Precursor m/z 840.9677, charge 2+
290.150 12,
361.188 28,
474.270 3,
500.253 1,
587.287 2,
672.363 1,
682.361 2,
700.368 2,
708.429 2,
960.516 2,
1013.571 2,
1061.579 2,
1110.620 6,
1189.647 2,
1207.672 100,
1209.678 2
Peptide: [+43.0058]-VFAIPPSFASIFLTK
Confidence in the match: very low, 35%
What each peak is: 290.150 [b2]; 361.188 [b3]; 474.270 [b4]; 500.253 [int PPSFA]; 587.287 [int PPSFAS]; 708.429 [y6]; 1013.571 [y9]; 1110.620 [y10]; 1207.672 [y11]

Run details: In terms of species, the sample is from Homo sapiens. The proteins had been digested by trypsin. Measured on maXis.